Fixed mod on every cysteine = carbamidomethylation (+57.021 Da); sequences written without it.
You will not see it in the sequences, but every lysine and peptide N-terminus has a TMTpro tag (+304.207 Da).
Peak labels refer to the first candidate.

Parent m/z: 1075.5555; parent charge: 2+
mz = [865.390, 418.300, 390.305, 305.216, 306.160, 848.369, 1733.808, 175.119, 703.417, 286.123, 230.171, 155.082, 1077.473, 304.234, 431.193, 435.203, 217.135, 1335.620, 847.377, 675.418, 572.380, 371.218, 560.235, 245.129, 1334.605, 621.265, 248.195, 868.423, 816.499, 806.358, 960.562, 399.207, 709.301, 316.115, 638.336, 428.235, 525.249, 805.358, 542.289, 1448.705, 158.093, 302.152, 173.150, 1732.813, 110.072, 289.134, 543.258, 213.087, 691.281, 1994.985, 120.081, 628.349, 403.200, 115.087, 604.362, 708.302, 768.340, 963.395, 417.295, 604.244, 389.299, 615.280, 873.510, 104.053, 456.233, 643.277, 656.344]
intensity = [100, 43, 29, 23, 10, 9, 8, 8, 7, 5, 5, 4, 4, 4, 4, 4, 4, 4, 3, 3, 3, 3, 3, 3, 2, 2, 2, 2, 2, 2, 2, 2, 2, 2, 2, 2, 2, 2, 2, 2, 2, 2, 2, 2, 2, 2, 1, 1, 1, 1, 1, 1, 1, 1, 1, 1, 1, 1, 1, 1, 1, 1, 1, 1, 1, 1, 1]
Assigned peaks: y1 +R = 175.119 | y2 +M = 306.160 | y3 +E = 435.203 | y5 +GE = 621.265 | y6 +F = 768.340 | y7 +P = 865.390 | y9 +PD = 1077.473 | y12 +GSL = 1334.605 | y16 = 1732.813 | b1 +L = 418.300 | b3 +PG = 572.380 | b4 +M = 703.417 | b5 +I = 816.499 | b7 +GS = 960.562 | y1-NH3 = 158.093 | y2-NH3 = 289.134 | y5-NH3 = 604.244 | y7-H2O = 847.377 | y7-NH3 = 848.369 | y8-NH3 = 963.395 | a1 = 390.305 | a4 = 675.418 | internal-PG = 155.082 | internal-PD = 213.087 | internal-PF-CO = 217.135 | internal-PF = 245.129 | internal-PGM = 286.123 | internal-GMI = 302.152 | internal-GEE = 316.115 | internal-PGMI = 399.207 | internal-PFGE = 431.193 | internal-PGMIG = 456.233 | internal-PGMIGS = 543.258 | internal-PFGEE = 560.235 | internal-PDPFGE = 643.277 | internal-PFGEEM = 691.281 | imm(M) = 104.053 | imm(F) = 120.081 | intact tag = 305.216
Suggested sequence: LPGMIGSLPDPFGEEMR
Confidence in the match: near certain
Alternative assignments: -
Chemical formula: C89[13C]7H153N21[15N]2O28S2 | Mass error: +4.3 ppm | Bond coverage: 12 of 16 | Protein: Acid ceramidase (Asah1, Q9WV54) | Residues: 100-116 | Taxon: Mus musculus | Stretches of unproven order: P2-G3, G6-S7, P9-D10, G13-E14

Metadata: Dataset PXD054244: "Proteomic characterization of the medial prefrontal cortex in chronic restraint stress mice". The sample was prepared from Mus musculus. The sample: material: medial prefrontal cortex. enzyme=trypsin. Acquisition instrument: Orbitrap Fusion Lumos.